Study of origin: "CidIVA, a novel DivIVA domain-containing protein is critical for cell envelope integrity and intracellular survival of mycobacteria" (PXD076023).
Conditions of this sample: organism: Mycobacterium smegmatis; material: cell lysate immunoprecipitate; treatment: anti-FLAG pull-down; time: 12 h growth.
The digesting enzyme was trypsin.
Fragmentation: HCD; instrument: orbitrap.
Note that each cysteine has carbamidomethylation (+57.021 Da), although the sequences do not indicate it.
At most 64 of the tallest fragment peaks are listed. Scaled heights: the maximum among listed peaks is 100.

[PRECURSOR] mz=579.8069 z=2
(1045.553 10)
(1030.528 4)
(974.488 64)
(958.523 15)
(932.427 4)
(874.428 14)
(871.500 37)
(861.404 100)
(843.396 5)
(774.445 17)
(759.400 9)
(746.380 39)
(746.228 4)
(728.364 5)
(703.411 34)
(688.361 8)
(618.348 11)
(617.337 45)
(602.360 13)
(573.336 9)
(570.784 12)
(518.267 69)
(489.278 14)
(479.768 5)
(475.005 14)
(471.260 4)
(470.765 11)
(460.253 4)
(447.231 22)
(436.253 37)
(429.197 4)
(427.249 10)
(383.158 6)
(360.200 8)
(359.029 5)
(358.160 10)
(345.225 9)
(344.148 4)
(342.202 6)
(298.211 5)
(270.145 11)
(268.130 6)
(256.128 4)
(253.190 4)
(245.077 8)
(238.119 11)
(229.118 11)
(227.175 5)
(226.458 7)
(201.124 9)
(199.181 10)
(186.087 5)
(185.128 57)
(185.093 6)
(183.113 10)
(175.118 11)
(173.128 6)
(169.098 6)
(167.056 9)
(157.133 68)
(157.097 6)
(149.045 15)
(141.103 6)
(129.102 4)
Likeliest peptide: ALLDEVASGQR
Certainty: very high, 99%
Mods: none
Calculated monoisotopic mass: 1157.6041 Da
Error: -4.1 ppm
Share of listed intensity explained: 57%
Backbone bonds with an ion: 8 of 10
Neutral mass: 1157.599 Da
Order taken from the database: A1-L2, G9-Q10
Peak identities:
ion	m/z
y8	861.404
y5	518.267
a2	157.133
y9	974.488
b2	185.128
y6	617.337
y7	746.380
y4	447.231
y1	175.118
int(LD)	229.118
int(LDE)	358.160
int(LL-CO)	199.181
int(LD-CO)	201.124
y3	360.200
int(DE)	245.077
int(LLD)	342.202
y7-H2O	728.364
b3	298.211
int(LL)	227.175
int(GQ)	186.087
y8-H2O	843.396
int(DEV)	344.148